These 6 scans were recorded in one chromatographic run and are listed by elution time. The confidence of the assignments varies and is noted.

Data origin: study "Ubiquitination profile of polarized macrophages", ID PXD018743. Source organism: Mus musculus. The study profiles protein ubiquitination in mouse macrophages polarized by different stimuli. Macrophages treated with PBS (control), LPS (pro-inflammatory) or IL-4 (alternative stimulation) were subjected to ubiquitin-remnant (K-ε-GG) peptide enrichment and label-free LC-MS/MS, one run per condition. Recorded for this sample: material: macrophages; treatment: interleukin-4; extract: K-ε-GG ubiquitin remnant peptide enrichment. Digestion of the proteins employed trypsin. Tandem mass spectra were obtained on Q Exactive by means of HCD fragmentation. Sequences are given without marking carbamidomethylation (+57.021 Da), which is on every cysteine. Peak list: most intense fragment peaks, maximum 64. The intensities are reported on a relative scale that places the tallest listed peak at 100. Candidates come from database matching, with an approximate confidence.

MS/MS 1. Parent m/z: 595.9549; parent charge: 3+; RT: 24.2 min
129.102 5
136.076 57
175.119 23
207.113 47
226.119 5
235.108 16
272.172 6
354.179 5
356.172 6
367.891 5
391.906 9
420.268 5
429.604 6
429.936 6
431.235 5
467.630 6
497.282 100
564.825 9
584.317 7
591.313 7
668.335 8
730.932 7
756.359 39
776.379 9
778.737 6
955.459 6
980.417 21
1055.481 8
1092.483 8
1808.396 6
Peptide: YAPEK[+114.0429]QAQGSDPQPR (confidence 90%)
Chemical formula: C75H116N24O27
Bond coverage: 6 of 14
Protein match: Sphingomyelin phosphodiesterase 4 (Smpd4, Q6ZPR5)
Ions assigned:
129.102 5 n/a
136.076 57 imm(Y)
175.119 23 y1
207.113 47 a2
226.119 5 int. PQ
235.108 16 b2
272.172 6 y2
354.179 5 n/a
356.172 6 n/a
367.891 5 n/a
391.906 9 n/a
420.268 5 n/a
429.604 6 n/a
429.936 6 n/a
431.235 5 n/a
467.630 6 n/a
497.282 100 y4
564.825 9 n/a
584.317 7 n/a
591.313 7 n/a
668.335 8 int. PEK[+114.0429]QA
730.932 7 n/a
756.359 39 y7
776.379 9 y13++
778.737 6 n/a
955.459 6 y9
980.417 21 n/a
1055.481 8 n/a
1092.483 8 n/a
1808.396 6 n/a

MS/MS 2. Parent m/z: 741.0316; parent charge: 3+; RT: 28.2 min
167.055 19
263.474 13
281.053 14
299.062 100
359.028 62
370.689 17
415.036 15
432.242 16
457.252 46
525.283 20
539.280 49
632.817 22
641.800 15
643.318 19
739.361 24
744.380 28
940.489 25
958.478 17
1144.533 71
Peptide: RPTQNTK[+114.0429]HGEVDTWPGQR (confidence 90%)
Chemical formula: C93H145N33O31
Bond coverage: 6 of 17
Protein match: Sterol regulatory element-binding protein 2 (Srebf2, Q3U1N2)
Ions assigned:
167.055 19 n/a
263.474 13 n/a
281.053 14 n/a
299.062 100 n/a
359.028 62 n/a
370.689 17 n/a
415.036 15 n/a
432.242 16 n/a
457.252 46 y4
525.283 20 n/a
539.280 49 b8++
632.817 22 n/a
641.800 15 n/a
643.318 19 y5
739.361 24 b12++
744.380 28 y6
940.489 25 b7
958.478 17 y8
1144.533 71 y10

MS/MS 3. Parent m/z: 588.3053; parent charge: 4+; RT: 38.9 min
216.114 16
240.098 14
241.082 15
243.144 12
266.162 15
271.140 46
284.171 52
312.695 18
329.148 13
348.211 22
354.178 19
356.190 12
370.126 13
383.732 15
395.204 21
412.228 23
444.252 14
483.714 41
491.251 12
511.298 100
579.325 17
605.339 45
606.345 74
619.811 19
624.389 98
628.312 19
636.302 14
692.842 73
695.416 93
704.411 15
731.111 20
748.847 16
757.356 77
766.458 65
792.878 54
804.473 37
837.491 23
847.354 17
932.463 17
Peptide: LK[+114.0429]KEEQQQEEEAAALVQHK (confidence 50%); alternatively LKK[+114.0429]EEQQQEEEAAALVQHK (confidence 50%)
Localization is not certain.
Protein match: WD repeat-containing protein 91 (Wdr91, Q7TMQ7)
Ions assigned (top candidate):
216.114 16 n/a
240.098 14 n/a
241.082 15 n/a
243.144 12 n/a
266.162 15 y2-H2O
271.140 46 n/a
284.171 52 y2
312.695 18 y5++
329.148 13 n/a
348.211 22 y6++
354.178 19 n/a
356.190 12 n/a
370.126 13 n/a
383.732 15 y7++
395.204 21 y3-NH3
412.228 23 y3
444.252 14 n/a
483.714 41 n/a
491.251 12 b7-NH3++
511.298 100 y4
579.325 17 n/a
605.339 45 n/a
606.345 74 n/a
619.811 19 b9-NH3++
624.389 98 y5
628.312 19 b9++
636.302 14 n/a
692.842 73 b10++
695.416 93 y6
704.411 15 n/a
731.111 20 n/a
748.847 16 b11-NH3++
757.356 77 b11++
766.458 65 y7
792.878 54 b12++
804.473 37 n/a
837.491 23 y8
847.354 17 n/a
932.463 17 n/a

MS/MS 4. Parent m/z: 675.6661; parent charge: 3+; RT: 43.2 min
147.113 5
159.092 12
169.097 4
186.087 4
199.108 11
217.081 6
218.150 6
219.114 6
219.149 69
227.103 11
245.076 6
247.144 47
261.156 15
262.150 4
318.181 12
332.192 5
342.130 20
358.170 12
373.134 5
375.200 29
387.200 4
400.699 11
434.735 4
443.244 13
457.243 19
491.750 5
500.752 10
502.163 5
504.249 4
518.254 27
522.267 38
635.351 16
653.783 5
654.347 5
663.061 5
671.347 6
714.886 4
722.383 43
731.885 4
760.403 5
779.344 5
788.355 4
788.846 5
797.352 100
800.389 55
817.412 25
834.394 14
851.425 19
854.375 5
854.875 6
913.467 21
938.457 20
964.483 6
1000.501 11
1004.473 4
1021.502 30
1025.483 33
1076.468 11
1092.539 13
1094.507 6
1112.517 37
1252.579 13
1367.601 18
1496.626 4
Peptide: KK[+114.0429]GQDELSSSESLFNNK (confidence 60%); alternatively K[+114.0429]KGQDELSSSESLFNNK (confidence 40%)
Localization is not certain.
Protein match: Interferon activated gene 203 (Ifi203, E9QAN9)
Ions assigned (top candidate):
147.113 5 y1
159.092 12 n/a
169.097 4 n/a
186.087 4 int. GQ
199.108 11 n/a
217.081 6 int. SE
218.150 6 n/a
219.114 6 n/a
219.149 69 n/a
227.103 11 n/a
245.076 6 int. DE
247.144 47 n/a
261.156 15 y2
262.150 4 n/a
318.181 12 y5++
332.192 5 n/a
342.130 20 n/a
358.170 12 y3-NH3
373.134 5 int. QDE
375.200 29 y3
387.200 4 n/a
400.699 11 b6++
434.735 4 n/a
443.244 13 n/a
457.243 19 b7++
491.750 5 b8-H2O++
500.752 10 b8++
502.163 5 n/a
504.249 4 y9-H2O++
518.254 27 n/a
522.267 38 y4
635.351 16 y5
653.783 5 n/a
654.347 5 n/a
663.061 5 n/a
671.347 6 b5
714.886 4 n/a
722.383 43 y6
731.885 4 n/a
760.403 5 n/a
779.344 5 n/a
788.355 4 n/a
788.846 5 n/a
797.352 100 n/a
800.389 55 b6
817.412 25 n/a
834.394 14 y7-NH3
851.425 19 y7
854.375 5 n/a
854.875 6 n/a
913.467 21 b7
938.457 20 y8
964.483 6 n/a
1000.501 11 b8
1004.473 4 n/a
1021.502 30 n/a
1025.483 33 y9
1076.468 11 n/a
1092.539 13 n/a
1094.507 6 y10-H2O
1112.517 37 y10
1252.579 13 n/a
1367.601 18 n/a
1496.626 4 n/a

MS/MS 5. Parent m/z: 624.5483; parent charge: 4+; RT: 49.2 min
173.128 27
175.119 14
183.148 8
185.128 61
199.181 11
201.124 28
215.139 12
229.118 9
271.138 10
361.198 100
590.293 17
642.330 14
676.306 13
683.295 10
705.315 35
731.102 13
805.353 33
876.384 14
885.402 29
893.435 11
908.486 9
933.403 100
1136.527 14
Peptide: ALALNCHSPINEK[+114.0429]GAEAEDWR (confidence 90%)
Chemical formula: C105H163N33O36S
Bond coverage: 7 of 20
Protein match: E3 ubiquitin-protein ligase UHRF1 (Uhrf1, Q8VDF2)
Ions assigned:
173.128 27 n/a
175.119 14 y1
183.148 8 n/a
185.128 61 b2
199.181 11 n/a
201.124 28 n/a
215.139 12 n/a
229.118 9 n/a
271.138 10 n/a
361.198 100 y2
590.293 17 n/a
642.330 14 n/a
676.306 13 y5
683.295 10 n/a
705.315 35 n/a
731.102 13 n/a
805.353 33 y6
876.384 14 y7
885.402 29 n/a
893.435 11 n/a
908.486 9 n/a
933.403 100 y8
1136.527 14 n/a

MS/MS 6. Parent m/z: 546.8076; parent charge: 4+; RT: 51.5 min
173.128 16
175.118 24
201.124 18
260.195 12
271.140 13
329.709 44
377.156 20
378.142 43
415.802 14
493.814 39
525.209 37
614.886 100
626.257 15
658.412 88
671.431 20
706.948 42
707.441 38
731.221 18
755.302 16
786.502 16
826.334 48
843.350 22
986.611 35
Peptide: QEHFTEALK[+114.0429]TVKPSLTLK (confidence 90%)
Chemical formula: C98H162N26O30
Bond coverage: 7 of 17
Protein match: ATPase family gene 2 protein homolog B (Afg2b, A0A7N9VSG0)
Ions assigned:
173.128 16 int. TV-CO
175.118 24 n/a
201.124 18 int. TV
260.195 12 y2
271.140 13 n/a
329.709 44 y6++
377.156 20 b3-H2O
378.142 43 b3-NH3
415.802 14 n/a
493.814 39 y9++
525.209 37 b4-NH3
614.886 100 y10++
626.257 15 b5-NH3
658.412 88 y6
671.431 20 y11++
706.948 42 y12++
707.441 38 n/a
731.221 18 n/a
755.302 16 b6-NH3
786.502 16 y7
826.334 48 b7-NH3
843.350 22 b7
986.611 35 y9